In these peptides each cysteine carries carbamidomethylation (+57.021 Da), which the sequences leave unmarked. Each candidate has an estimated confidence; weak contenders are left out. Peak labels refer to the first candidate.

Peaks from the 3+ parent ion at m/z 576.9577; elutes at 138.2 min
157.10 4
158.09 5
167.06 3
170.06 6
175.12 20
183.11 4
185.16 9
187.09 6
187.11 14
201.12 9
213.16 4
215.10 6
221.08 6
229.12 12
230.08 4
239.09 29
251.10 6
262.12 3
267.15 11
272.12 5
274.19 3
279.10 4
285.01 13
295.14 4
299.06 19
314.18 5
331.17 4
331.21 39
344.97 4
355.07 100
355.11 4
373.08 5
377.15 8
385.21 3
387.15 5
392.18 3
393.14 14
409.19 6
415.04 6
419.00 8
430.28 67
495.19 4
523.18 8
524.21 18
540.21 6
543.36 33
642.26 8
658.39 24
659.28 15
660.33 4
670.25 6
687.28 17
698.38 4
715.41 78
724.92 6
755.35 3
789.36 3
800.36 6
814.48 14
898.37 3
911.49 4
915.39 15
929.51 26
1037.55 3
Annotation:
715.41,y7
430.28,y4
331.21,y3
543.36,y5
929.51,y9
658.39,y6
175.12,y1
524.21,b4
687.28,b5
915.39,b7
659.28,a5
814.48,y8
187.11,int. DV-CO
393.14,int. NDY
229.12,int. ID
267.15,a2
185.16,int. IV-CO
201.12,int. ID-CO
377.15,int. FND
251.10,int. DY-CO
670.25,b5-NH3
409.19,b3
215.10,int. DV
540.21,int. FNDY
800.36,b6
272.12,int. DVG
314.18,y3-NH3
158.09,y1-NH3
387.15,int. DVGD
911.49,y9-H2O
157.10,int. VG
295.14,b2
698.38,y7-NH3
279.10,int. DY
230.08,int. ND
213.16,int. IV
898.37,b7-NH3
385.21,int. IDVG
392.18,int. DYI
274.19,y2
262.12,int. FN
Peptide: FFNDYIDVGDIVGVR 99%
Modified residues: none | Calculated mass: 1727.8519 Da | Precursor mass error: -0.4 ppm | Explained intensity: 68% | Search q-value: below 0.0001 | Species: Aquifex aeolicus | Measured neutral mass: 1727.851 Da

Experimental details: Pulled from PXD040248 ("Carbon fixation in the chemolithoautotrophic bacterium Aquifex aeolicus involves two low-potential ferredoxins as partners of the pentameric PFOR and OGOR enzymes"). organism=Aquifex aeolicus. Recorded for this sample: strain: VF5; material: cells; medium: SME mineral medium with H2/CO2 and thiosulfate; time: late exponential phase; extract: soluble fraction. The digesting enzyme was trypsin. Instrument used: Q Exactive. Fragmentation used: HCD.